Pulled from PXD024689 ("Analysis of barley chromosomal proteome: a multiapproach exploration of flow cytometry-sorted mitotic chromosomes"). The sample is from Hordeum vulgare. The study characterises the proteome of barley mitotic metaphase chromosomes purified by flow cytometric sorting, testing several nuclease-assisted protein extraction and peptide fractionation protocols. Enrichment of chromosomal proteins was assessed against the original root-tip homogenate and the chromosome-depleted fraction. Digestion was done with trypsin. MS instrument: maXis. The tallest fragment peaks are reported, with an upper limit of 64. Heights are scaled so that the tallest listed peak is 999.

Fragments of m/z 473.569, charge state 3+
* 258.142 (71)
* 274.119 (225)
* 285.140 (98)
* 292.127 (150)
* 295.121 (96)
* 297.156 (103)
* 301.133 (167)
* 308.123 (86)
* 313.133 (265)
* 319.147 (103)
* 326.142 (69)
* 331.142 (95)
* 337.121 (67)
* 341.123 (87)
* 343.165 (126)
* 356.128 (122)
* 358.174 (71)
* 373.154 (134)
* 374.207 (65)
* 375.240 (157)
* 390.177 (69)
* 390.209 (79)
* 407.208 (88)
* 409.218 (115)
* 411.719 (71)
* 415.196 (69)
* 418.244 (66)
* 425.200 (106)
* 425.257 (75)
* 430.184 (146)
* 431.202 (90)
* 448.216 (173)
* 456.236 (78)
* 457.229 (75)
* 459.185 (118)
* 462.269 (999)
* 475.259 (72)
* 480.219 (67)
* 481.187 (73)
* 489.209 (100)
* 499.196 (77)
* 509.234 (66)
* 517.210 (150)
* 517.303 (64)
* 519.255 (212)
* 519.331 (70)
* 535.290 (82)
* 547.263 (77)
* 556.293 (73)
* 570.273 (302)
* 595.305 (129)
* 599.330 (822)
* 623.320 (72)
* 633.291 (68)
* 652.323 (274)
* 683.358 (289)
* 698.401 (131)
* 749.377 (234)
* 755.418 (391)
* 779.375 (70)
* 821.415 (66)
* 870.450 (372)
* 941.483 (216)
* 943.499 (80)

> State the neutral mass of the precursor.
Applying (m/z − 1.00728) × 3 yields 1417.685 Da.

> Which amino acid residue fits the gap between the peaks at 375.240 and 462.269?
A residue mass of 87.032, that of serine (S), matches the observed gap of 87.029.

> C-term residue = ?
The residue is arginine (R).

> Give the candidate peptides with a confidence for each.
FGSWADGVHSTVR, probability 0.99

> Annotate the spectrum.
b3-H2O (274.12), b3 (292.13), internal-GSW-H2O (313.13), internal-GSW (331.14), internal-ADGV (343.17), internal-WAD (373.15), y3 (375.24), y4 (462.27), y5 (599.33), y6 (698.40), y7 (755.42), y8 (870.45), y9 (941.48)

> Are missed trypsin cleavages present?
No missed cleavages.

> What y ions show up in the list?
y3, y4, y5, y6, y7, y8 and y9.